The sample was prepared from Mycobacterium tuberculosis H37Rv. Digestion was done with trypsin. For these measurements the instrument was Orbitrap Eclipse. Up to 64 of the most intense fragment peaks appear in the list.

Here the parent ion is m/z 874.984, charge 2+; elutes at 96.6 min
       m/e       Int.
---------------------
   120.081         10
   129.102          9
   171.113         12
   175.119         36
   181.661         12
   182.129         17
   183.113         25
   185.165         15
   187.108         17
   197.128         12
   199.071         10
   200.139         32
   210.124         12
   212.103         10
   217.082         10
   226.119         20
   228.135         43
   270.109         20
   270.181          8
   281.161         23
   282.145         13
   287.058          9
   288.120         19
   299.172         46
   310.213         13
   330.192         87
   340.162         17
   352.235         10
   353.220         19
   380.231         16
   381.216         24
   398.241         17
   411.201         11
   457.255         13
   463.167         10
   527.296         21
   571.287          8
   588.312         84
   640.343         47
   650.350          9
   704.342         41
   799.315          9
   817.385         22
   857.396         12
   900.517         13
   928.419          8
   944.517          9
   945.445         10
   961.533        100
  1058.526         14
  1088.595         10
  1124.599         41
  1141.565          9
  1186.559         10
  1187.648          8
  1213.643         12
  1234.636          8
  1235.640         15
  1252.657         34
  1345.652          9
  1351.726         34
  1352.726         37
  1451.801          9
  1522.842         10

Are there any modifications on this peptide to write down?
No, none to report.

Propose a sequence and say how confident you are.
QVAVVQYPTLSTSTVR
Chance of being right: 0.99
Other candidates: none in contention

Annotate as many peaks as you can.
m/z 961.533: y9
m/z 299.172: b3
m/z 228.135: b2
m/z 1124.599: y10
m/z 1352.726: y12 iso1
m/z 175.119: y1
m/z 1252.657: y11
m/z 1351.726: y12
m/z 200.139: a2
m/z 381.216: b4-NH3
m/z 281.161: b3-H2O
m/z 398.241: b4
m/z 380.231: b4-H2O
m/z 1235.640: y11-NH3
m/z 282.145: b3-NH3
m/z 210.124: b2-H2O
m/z 650.350: y6
m/z 270.181: int(VAV)
m/z 1234.636: y11-H2O

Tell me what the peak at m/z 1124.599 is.
m/z 1124.599 is y10: the last 10 residues (YPTLSTSTVR), charge 1+.